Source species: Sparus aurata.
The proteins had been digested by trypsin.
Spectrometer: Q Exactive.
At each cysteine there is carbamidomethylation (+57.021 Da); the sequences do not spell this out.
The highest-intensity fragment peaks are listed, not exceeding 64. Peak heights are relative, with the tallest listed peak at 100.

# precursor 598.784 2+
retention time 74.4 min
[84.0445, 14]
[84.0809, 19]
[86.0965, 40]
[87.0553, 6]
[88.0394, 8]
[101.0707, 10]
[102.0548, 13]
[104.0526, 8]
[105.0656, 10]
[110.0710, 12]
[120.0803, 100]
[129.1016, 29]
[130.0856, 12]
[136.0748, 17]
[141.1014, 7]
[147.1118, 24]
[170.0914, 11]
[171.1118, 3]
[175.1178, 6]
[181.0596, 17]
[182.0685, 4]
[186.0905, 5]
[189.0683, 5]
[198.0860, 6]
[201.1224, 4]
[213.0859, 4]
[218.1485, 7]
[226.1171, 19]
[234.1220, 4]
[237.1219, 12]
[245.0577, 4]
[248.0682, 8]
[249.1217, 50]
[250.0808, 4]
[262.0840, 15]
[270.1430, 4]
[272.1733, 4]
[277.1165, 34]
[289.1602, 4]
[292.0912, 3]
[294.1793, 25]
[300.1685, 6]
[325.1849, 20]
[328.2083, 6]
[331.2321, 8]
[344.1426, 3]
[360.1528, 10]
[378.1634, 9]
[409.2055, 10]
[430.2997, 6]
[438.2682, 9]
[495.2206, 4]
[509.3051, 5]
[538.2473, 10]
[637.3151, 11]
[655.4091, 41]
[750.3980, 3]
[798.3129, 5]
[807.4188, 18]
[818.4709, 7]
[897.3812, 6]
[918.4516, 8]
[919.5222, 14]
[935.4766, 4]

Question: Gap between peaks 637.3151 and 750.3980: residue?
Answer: Delta = 113.0829; match: leucine or isoleucine (L/I) (residue mass 113.0841).

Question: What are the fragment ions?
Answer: immonium E-H2O (84.0445); immonium K-NH3 (84.0809); immonium L/I (86.0965); a1 (87.0553); immonium D (88.0394); immonium Q (101.0707); immonium E (102.0548); immonium M (104.0526); immonium F (120.0803); y1-H2O (129.1016); y1-NH3 (130.0856); y1 (147.1118); b2-CH4SO (198.0860); b2-NH3 (245.0577); b2 (262.0840); y2 (294.1793); internal VED (344.1426); y3 (409.2055); y4 (538.2473); y5 (637.3151); y6 (750.3980); y7 (807.4188); y8-NH3 (918.4516); y8 (935.4766)

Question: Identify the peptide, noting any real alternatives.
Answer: NM(ox)QGLVEDFK, very strong

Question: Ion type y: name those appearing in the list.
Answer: y1, y2, y3, y4, y5, y6, y7 and y8.